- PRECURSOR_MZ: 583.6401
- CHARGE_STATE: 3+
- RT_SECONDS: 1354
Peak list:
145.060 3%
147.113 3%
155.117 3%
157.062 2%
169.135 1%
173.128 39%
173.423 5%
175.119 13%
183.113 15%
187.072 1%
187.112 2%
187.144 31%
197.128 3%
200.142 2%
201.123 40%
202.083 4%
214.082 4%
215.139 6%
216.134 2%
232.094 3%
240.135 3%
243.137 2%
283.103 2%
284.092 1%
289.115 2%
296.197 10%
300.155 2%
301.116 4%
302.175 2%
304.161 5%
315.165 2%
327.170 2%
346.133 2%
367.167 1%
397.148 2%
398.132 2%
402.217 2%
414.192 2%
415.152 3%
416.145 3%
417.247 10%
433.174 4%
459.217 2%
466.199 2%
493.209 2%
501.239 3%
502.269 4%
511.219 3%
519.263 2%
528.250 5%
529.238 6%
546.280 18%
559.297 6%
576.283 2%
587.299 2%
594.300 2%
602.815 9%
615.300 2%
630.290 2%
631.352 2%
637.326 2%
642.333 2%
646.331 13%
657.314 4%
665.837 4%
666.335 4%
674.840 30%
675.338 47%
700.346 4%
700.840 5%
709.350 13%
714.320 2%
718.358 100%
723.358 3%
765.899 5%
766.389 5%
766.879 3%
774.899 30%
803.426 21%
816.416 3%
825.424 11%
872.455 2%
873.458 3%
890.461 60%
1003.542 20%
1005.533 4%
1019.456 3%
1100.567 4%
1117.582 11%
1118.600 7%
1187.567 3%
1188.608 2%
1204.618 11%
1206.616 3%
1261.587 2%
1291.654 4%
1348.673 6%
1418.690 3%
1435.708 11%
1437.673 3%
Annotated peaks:
718.358: y13 2+
890.461: y7
675.338: y5
201.123: b2
173.128: a2
187.144: internal TI-CO
774.899: y14 2+
674.840: y12 2+
803.426: y6
1003.542: y8
183.113: b2-H2O
175.119: y1
709.350: y13-H2O 2+
646.331: y11 2+
1117.582: y9
825.424: y15 2+
1435.708: y13
1204.618: y10
417.247: y3
296.197: b3-H2O
602.815: y10 2+
1348.673: y12
215.139: internal TI
559.297: y9 2+
765.899: y14-H2O 2+
766.389: y14-NH3 2+
304.161: y2
666.335: y12-NH3 2+
657.314: y5-H2O
214.082: internal SGS-H2O
1100.567: y9-NH3
202.083: internal SN
1291.654: y11
665.837: y12-H2O 2+
502.269: y8 2+
816.416: y15-H2O 2+
232.094: internal SGS
145.060: internal SG
197.128: internal TI-H2O
1418.690: y13-NH3
594.300: y10-NH3 2+
637.326: y11-H2O 2+
872.455: y7-H2O
402.217: y6 2+
243.137: internal EI
315.165: internal SNL
289.115: internal SSN
216.134: internal SK
Sequence: VTISGSSNLSKEEIER (99%)
Molecular formula: C72H125N21O29 | Theoretical neutral mass: 1747.8952 Da | Cleavages seen: 14 of 15 | Protein: Chaperone protein DnaK (dnaK, Q8RH05) | Protein's organism: Fusobacterium nucleatum | Neutral mass: 1747.898 Da

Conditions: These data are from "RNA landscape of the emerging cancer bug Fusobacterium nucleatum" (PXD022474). Sampled organism(s): Fusobacterium nucleatum subsp. nucleatum ATCC 23726. Conditions of this sample: strain: ATCC 23726. Enzyme: trypsin. Recorded with HCD fragmentation (instrument: Orbitrap Fusion).